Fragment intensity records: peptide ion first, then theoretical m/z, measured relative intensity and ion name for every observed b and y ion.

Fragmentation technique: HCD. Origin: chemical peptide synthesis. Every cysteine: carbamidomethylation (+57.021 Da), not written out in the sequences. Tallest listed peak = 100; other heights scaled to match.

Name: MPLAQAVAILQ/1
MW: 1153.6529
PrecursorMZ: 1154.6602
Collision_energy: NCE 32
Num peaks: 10
147.076 8 y1
229.101 6 b2
260.160 14 y2
342.185 33 b3
413.222 34 b4
541.280 53 b5
612.317 100 b6
711.386 65 b7
782.423 81 b8
895.507 26 b9

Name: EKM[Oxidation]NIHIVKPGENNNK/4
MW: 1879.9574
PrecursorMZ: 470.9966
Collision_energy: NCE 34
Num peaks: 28
131.081 3 y2++
147.113 30 y1
258.145 3 b2
261.156 8 y2
375.199 3 y3
385.187 5 b6++
386.683 45 y7++
417.226 30 y11+++
441.729 8 b7++
454.921 4 y12+++
464.915 3 b12+++
489.242 18 y4
492.935 11 y13+++
500.265 9 y9++
502.929 4 b13+++
540.944 3 b14+++
541.947 18 y14+++
556.807 27 y10++
578.958 8 b15+++
618.284 9 y5
625.336 35 y11++
675.306 27 y6
681.878 3 y12++
738.900 2 y13++
769.366 3 b6
772.358 100 y7
900.453 16 y8
999.522 13 y9

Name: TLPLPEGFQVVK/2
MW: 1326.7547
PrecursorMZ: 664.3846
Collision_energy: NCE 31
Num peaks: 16
147.113 9 y1
215.139 22 b2
246.181 2 y2
312.192 10 b3
339.203 2 y6++
425.276 2 b4
452.250 84 y8++
473.308 2 y4
508.792 7 y9++
557.319 19 y10++
613.861 1 y11++
677.398 7 y6
806.441 5 y7
903.493 100 y8
1016.578 5 y9
1113.630 28 y10

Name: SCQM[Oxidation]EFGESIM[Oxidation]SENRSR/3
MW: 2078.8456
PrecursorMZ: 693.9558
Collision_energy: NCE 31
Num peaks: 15
175.119 10 y1
248.070 60 b2
262.151 3 y2
374.688 4 y6++
376.129 18 b3
448.206 4 y7++
523.164 10 b4
532.295 3 y4
548.264 25 y9++
612.786 7 y10++
641.296 86 y11++
714.830 71 y12++
779.352 80 y13++
852.869 100 y14++
916.899 49 y15++

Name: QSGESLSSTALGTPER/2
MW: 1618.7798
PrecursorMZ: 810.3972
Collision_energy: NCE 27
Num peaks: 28
175.119 7 y1
216.098 17 b2
273.119 3 b3
304.162 1 y2
401.214 58 y3
402.162 12 b4
489.194 6 b5
502.262 14 y4
559.283 66 y5
602.278 8 b6
672.367 26 y6
689.310 4 b7
743.405 26 y7
746.368 2 y15++
776.342 2 b8
844.452 26 y8
877.390 2 b9
931.484 45 y9
948.427 3 b10
1018.516 100 y10
1061.511 4 b11
1118.532 1 b12
1131.600 25 y11
1218.632 33 y12
1347.675 6 y13
1404.697 19 y14
1445.675 1 b15
1491.729 4 y15

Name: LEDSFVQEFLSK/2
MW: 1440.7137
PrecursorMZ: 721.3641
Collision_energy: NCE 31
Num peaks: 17
147.113 21 y1
234.145 32 y2
243.134 87 b2
347.229 16 y3
358.161 31 b3
445.193 16 b4
494.297 22 y4
592.261 9 b5
600.301 6 y10++
623.340 23 y5
691.330 12 b6
751.398 62 y6
850.467 81 y7
997.535 33 y8
1084.567 32 y9
1199.594 100 y10
1328.637 13 y11

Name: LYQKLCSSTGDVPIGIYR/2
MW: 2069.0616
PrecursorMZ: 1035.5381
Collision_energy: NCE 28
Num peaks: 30
175.119 8 y1
277.155 12 b2
338.182 17 y2
405.213 27 b3
451.266 3 y3
508.288 15 y4
533.308 16 b4
646.392 44 b5
718.425 81 y6
806.423 16 b6
817.493 57 y7
833.435 46 y15++
893.455 9 b7
897.464 36 y16++
932.520 7 y8
978.996 19 y17++
980.487 5 b8
989.541 24 y9
1081.535 4 b9
1090.589 23 y10
1177.621 29 y11
1253.583 17 b11
1264.653 51 y12
1352.651 24 b12
1424.684 100 y13
1537.768 76 y14
1562.788 4 b14
1665.863 19 y15
1732.894 3 b16
1793.921 4 y16

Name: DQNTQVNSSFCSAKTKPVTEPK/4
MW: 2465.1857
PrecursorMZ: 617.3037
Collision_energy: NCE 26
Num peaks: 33
147.113 3 y1
244.093 100 b2
244.166 45 y2
335.692 13 y6++
358.136 15 b3
449.243 4 y12+++
459.183 22 b4
474.256 3 y4
498.266 7 y13+++
514.311 3 y9++
527.276 7 y14+++
549.830 3 y10++
556.287 15 y15+++
587.242 20 b5
593.346 11 y11++
594.301 55 y16+++
627.324 41 y17+++
670.010 29 y18+++
670.377 13 y6
673.361 35 y12++
686.310 13 b6
703.693 49 y19+++
741.707 77 y20+++
746.895 38 y13++
784.393 5 y21+++
790.411 38 y14++
798.472 2 y7
800.353 2 b7
833.927 62 y15++
890.949 92 y16++
899.520 2 y8
940.483 61 y17++
1004.512 16 y18++

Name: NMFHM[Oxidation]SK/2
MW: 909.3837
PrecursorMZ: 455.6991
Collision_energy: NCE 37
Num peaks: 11
147.113 33 y1
234.145 27 y2
246.091 32 b2
259.623 17 y4++
333.157 20 y5++
381.180 100 y3
393.159 14 b3
398.678 12 y6++
518.239 78 y4
665.308 51 y5
796.348 4 y6

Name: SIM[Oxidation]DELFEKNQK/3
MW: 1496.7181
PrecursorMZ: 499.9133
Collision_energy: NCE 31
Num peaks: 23
147.113 10 y1
195.111 1 y3++
201.123 26 b2
259.158 1 y4++
275.171 4 y2
323.680 1 y5++
348.159 3 b3
389.214 14 y3
397.214 6 y6++
453.756 8 y7++
463.186 1 b4
517.309 13 y4
518.277 15 y8++
575.791 23 y9++
592.228 2 b5
646.352 19 y5
649.308 100 y10++
705.312 1 b6
705.850 3 y11++
793.420 26 y6
906.504 12 y7
1035.547 4 y8
1150.574 3 y9

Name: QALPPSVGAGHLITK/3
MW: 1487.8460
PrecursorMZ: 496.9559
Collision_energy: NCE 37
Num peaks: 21
147.113 46 y1
200.103 20 b2
248.160 31 y2
306.197 7 y5++
313.187 17 b3
334.708 9 y6++
361.245 12 y3
370.227 12 y7++
398.737 11 y8++
410.240 100 b4
474.329 18 y4
508.270 10 b11++
540.314 25 y11++
594.325 31 b6
611.388 9 y5
668.409 23 y6
739.446 10 y7
796.468 70 y8
895.536 16 y9
982.568 15 y10
1079.621 12 y11

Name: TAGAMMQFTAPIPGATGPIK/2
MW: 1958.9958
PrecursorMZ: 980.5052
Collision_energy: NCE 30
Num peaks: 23
147.113 1 y1
173.092 2 b2
230.114 10 b3
301.151 14 b4
357.250 6 y3
414.271 10 y4
432.191 11 b5
515.319 12 y5
563.232 5 b6
586.356 2 y6
643.377 2 y7
691.290 2 b7
740.430 100 y8
838.359 6 b8
853.514 2 y9
939.406 2 b9
950.567 70 y10
1010.443 2 b10
1021.604 24 y11
1122.652 31 y12
1269.720 24 y13
1397.779 9 y14
1528.819 7 y15

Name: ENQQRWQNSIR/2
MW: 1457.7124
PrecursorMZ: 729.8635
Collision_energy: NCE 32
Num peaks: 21
175.119 81 y1
244.093 8 b2
288.203 12 y2
372.151 7 b3
375.235 15 y3
480.262 5 y7++
489.278 22 y4
500.210 3 b4
542.750 3 b8++
544.291 8 y8++
586.266 8 b9++
608.321 7 y9++
617.337 28 y5
656.311 21 b5
665.342 100 y10++
803.416 49 y6
842.390 7 b6
970.449 11 b7
1084.492 8 b8
1171.524 14 b9
1284.608 20 b10

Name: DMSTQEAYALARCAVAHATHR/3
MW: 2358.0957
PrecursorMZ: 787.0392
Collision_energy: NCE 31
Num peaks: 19
175.119 49 y1
247.075 45 b2
311.164 13 y5++
334.107 10 b3
346.683 12 y6++
484.263 10 y4
589.802 8 y10++
621.322 12 y5
625.320 25 y11++
681.862 25 y12++
692.359 24 y6
717.381 47 y13++
791.427 10 y7
798.912 73 y14++
834.431 93 y15++
898.952 100 y16++
962.982 88 y17++
1013.505 51 y18++
1057.021 92 y19++